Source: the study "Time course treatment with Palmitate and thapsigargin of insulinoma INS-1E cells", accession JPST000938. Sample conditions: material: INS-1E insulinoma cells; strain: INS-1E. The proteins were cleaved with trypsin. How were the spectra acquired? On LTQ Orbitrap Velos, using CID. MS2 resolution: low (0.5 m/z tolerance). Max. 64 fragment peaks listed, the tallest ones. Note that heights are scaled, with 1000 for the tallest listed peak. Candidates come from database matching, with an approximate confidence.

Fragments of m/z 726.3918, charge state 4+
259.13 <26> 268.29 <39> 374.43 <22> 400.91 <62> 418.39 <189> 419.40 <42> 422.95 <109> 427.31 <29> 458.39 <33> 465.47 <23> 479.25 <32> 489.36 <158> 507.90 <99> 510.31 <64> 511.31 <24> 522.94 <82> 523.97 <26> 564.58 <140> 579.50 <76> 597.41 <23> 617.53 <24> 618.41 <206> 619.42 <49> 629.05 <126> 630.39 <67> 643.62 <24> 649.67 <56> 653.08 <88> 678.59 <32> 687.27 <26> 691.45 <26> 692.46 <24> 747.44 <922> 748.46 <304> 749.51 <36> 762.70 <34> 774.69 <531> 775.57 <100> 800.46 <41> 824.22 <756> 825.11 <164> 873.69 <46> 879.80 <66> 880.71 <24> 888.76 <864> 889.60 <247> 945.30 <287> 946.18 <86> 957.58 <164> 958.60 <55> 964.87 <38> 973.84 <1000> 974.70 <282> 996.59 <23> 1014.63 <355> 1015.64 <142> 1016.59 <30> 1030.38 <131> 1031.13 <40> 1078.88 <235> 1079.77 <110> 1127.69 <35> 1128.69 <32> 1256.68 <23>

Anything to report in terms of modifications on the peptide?
Yes: an iTRAQ 8-plex tag on the N-terminus.

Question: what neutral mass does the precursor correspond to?
It is 2901.538 Da, since (m/z − 1.00728) × 4 gives that value.

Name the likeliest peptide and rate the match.
[+304.2054]-LAEEPLGLEVDQFLEDVRLQER
Match probability: 99%
Lower-ranked matches: none in contention

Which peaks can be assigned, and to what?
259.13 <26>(none) 268.29 <39>(none) 374.43 <22>(none) 400.91 <62>(y6^2+) 418.39 <189>(b1) 419.40 <42>(b1 isotope) 422.95 <109>(b5^2+) 427.31 <29>(none) 458.39 <33>(y7^2+) 465.47 <23>(none) 479.25 <32>(none) 489.36 <158>(b2) 507.90 <99>(b7^2+) 510.31 <64>(none) 511.31 <24>(none) 522.94 <82>(y8^2+) 523.97 <26>(none) 564.58 <140>(b8^2+) 579.50 <76>(y9^2+) 597.41 <23>(none) 617.53 <24>(none) 618.41 <206>(b3) 619.42 <49>(b3 isotope) 629.05 <126>(b9^2+) 630.39 <67>(none) 643.62 <24>(none) 649.67 <56>(none) 653.08 <88>(y10^2+) 678.59 <32>(none) 687.27 <26>(none) 691.45 <26>(none) 692.46 <24>(none) 747.44 <922>(b4) 748.46 <304>(b4 isotope) 749.51 <36>(none) 762.70 <34>(none) 774.69 <531>(y12^2+) 775.57 <100>(none) 800.46 <41>(y6) 824.22 <756>(y13^2+) 825.11 <164>(none) 873.69 <46>(b13^2+) 879.80 <66>(none) 880.71 <24>(none) 888.76 <864>(y14^2+) 889.60 <247>(none) 945.30 <287>(y15^2+) 946.18 <86>(none) 957.58 <164>(b6) 958.60 <55>(b6 isotope) 964.87 <38>(none) 973.84 <1000>(y16^2+) 974.70 <282>(none) 996.59 <23>(b7-H2O) 1014.63 <355>(b7) 1015.64 <142>(b7 isotope) 1016.59 <30>(none) 1030.38 <131>(y17^2+) 1031.13 <40>(none) 1078.88 <235>(y18^2+) 1079.77 <110>(none) 1127.69 <35>(b8) 1128.69 <32>(none) 1256.68 <23>(b9)

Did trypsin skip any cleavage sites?
1 found, after R18.

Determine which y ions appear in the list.
y6, y7, y8, y9, y10, y12, y13, y14, y15, y16, y17 and y18.